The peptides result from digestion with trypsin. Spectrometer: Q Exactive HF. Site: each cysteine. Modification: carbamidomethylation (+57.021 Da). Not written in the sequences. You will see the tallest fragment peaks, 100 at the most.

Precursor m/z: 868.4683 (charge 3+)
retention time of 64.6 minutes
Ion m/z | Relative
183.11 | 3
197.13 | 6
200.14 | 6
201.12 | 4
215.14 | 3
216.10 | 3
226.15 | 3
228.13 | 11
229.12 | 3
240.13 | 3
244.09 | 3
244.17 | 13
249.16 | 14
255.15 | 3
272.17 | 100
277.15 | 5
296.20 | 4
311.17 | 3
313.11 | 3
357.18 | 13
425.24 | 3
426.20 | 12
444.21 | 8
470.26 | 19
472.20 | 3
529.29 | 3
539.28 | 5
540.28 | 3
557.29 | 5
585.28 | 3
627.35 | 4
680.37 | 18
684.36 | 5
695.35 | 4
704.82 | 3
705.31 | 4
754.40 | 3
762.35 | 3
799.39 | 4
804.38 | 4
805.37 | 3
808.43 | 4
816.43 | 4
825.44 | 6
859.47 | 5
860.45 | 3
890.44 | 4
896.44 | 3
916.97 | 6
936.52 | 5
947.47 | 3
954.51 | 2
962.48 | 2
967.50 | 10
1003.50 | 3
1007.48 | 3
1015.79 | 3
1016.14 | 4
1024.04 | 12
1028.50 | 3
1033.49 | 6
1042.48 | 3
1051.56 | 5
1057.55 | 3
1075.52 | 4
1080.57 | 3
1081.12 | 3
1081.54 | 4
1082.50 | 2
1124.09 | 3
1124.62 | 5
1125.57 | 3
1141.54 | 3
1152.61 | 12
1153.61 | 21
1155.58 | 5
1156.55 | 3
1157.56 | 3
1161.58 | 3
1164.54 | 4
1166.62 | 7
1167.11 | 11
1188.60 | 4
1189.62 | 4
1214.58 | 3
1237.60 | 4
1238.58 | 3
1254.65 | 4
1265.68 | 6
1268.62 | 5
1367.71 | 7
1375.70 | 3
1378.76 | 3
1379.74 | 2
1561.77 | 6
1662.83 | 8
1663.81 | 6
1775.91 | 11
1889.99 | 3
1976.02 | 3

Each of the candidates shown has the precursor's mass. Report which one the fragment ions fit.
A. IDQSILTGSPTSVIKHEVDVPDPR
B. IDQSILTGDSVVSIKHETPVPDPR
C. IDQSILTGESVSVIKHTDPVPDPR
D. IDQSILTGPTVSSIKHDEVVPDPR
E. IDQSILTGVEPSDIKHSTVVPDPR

C, that is, IDQSILTGESVSVIKHTDPVPDPR.

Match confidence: high, 90%
Peak assignments: 197.13 is PV internal | 201.12 is a2 | 215.14 is LT internal | 216.10 is QS internal | 229.12 is b2 | 244.09 is DQ internal | 255.15 is y2-NH3 | 272.17 is y2 | 357.18 is b3 | 426.20 is b4-H2O | 444.21 is b4 | 529.29 is a5 | 539.28 is b5-H2O | 557.29 is b5 | 680.37 is y6 | 754.40 is b7-NH3 | 896.44 is y8 | 916.97 is y17++ | 967.50 is y18++ | 1024.04 is y19++ | 1033.49 is y9 | 1051.56 is b20-H2O++ | 1080.57 is y20++ | 1124.09 is y21++ | 1125.57 is b11-H2O | 1161.58 is y10 | 1166.62 is b22++ | 1775.91 is y16
Further peaks fit a co-eluting peptide: YLENADSWQEVDPETLKDPEPK [z=3] - 244.17 is y2 | 277.15 is b2 | 470.26 is y4 | 585.28 is y5 | 1153.61 is y10 | 1367.71 is y12